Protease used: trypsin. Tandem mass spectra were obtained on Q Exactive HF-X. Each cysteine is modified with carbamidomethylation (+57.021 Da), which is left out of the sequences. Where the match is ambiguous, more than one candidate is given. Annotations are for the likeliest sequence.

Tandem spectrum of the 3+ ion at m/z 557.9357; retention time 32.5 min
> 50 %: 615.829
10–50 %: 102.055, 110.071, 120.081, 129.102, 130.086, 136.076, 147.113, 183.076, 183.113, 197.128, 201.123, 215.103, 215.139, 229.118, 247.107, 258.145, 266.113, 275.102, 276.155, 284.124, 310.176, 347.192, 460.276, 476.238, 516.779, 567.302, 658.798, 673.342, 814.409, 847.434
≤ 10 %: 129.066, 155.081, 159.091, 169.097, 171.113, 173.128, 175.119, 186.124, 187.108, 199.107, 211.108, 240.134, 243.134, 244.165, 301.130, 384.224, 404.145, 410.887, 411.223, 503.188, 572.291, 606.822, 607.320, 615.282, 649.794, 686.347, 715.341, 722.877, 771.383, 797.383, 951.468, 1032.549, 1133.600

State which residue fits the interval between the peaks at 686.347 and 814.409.
The gap equals 128.062 and corresponds to glutamine (Q), which has a residue mass of 128.059.

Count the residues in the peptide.
Residues: 13.

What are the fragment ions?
{"102.055": "a1", "110.071": "imm(H)", "120.081": "imm(F)", "129.102": "y1-H2O", "130.086": "y1-NH3", "136.076": "imm(Y)", "147.113": "y1", "215.139": "a2", "243.134": "b2", "310.176": "y2", "411.223": "y3", "476.238": "y7++", "503.188": "internal SDYH", "615.282": "y9++", "649.794": "y10-H2O++", "658.798": "y10++", "686.347": "y5", "715.341": "y11++", "797.383": "y6-NH3", "814.409": "y6", "951.468": "y7"}

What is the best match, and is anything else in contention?
EIISDYHQQFTYK (confidence 99%)

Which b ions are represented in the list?
b2.

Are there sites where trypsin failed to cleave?
The peptide contains none.

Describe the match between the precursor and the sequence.
The calculated m/z equals 557.9386; accordingly, the error equals -5.2 ppm.

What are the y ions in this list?
y1, y2, y3, y5, y6, y7, y9, y10 and y11.